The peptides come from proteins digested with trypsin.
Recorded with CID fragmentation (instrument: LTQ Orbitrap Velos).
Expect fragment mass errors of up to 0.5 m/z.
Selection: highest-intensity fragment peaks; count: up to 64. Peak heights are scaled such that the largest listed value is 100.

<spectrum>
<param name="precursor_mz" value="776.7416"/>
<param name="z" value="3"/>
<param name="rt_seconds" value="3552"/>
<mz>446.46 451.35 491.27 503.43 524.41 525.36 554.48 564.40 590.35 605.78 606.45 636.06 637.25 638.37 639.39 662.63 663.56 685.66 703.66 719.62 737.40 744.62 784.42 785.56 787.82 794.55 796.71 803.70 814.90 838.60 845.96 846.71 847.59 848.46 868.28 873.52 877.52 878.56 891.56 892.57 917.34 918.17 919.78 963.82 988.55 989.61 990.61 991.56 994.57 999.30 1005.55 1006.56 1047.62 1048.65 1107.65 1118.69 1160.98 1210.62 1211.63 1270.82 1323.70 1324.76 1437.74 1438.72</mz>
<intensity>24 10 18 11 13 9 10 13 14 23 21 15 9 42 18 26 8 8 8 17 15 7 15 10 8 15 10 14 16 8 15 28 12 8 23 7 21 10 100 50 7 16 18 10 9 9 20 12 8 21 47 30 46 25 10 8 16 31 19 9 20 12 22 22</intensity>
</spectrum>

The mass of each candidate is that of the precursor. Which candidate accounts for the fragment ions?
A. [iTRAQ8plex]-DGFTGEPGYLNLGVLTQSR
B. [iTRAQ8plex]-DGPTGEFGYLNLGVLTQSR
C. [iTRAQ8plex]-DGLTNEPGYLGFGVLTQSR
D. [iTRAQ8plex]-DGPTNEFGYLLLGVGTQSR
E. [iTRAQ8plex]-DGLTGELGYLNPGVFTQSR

Option E.

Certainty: 0.99
Explained peaks:
m/z 446.46: y8 2+
m/z 491.27: y4
m/z 503.43: y9 2+
m/z 590.35: b3
m/z 605.78: b9 2+
m/z 638.37: y5
m/z 639.39: y5 isotope
m/z 662.63: b10 2+
m/z 719.62: b11 2+
m/z 737.40: y6
m/z 794.55: y7
m/z 796.71: b13 2+
m/z 845.96: b14 2+
m/z 873.52: y8-H2O
m/z 877.52: b6
m/z 878.56: b6 isotope
m/z 891.56: y8
m/z 892.57: y8 isotope
m/z 919.78: b15 2+
m/z 988.55: y9-NH3
m/z 990.61: b7
m/z 991.56: b7 isotope
m/z 1005.55: y9
m/z 1006.56: y9 isotope
m/z 1047.62: b8
m/z 1048.65: b8 isotope
m/z 1118.69: y10
m/z 1210.62: b9
m/z 1211.63: b9 isotope
m/z 1323.70: b10
m/z 1324.76: b10 isotope
m/z 1437.74: b11
m/z 1438.72: b11 isotope